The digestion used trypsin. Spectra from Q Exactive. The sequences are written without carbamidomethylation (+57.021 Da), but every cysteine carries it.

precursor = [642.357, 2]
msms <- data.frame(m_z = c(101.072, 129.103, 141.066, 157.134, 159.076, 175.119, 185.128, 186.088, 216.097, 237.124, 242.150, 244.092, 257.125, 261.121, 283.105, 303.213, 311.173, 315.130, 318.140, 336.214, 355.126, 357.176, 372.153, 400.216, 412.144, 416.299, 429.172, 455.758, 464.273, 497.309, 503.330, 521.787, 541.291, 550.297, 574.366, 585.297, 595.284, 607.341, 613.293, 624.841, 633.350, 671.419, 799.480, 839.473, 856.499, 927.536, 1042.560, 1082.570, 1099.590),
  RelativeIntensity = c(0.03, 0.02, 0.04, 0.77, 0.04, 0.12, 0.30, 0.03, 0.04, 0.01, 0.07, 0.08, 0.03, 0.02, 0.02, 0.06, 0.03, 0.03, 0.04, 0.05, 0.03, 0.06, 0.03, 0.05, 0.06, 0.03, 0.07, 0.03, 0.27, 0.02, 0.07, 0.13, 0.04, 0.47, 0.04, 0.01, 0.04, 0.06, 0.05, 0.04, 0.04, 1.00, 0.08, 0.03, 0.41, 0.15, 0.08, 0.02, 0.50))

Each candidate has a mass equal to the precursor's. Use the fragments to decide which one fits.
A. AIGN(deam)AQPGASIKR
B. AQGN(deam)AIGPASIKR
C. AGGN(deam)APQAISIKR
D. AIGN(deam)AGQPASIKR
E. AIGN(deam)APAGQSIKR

Candidate D. Count of matched b and y ions: 15 for A, 10 for B, 6 for C, 19 for D and 14 for E.

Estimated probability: 99%
Peaks accounted for:
- 101.072: Imm-Q
- 141.066: internal AS-H2O
- 157.134: a2
- 159.076: internal AS
- 175.119: y1
- 185.128: b2
- 186.088: internal GQ
- 242.150: b3
- 244.092: internal GN(deam)A
- 257.125: internal AGQ
- 303.213: y2
- 336.214: y6^2
- 357.176: b4
- 372.153: internal N(deam)AGQ
- 416.299: y3
- 455.758: y9-NH3^2
- 464.273: y9^2
- 497.309: internal PASIK
- 503.330: y4
- 521.787: y10^2
- 541.291: y11-H2O^2
- 550.297: y11^2
- 574.366: y5
- 585.297: a7
- 595.284: b7-H2O
- 613.293: b7
- 633.350: precursor-H2O^2
- 671.419: y6
- 799.480: y7
- 839.473: y8-NH3
- 856.499: y8
- 927.536: y9
- 1042.560: y10
- 1082.570: y11-NH3
- 1099.590: y11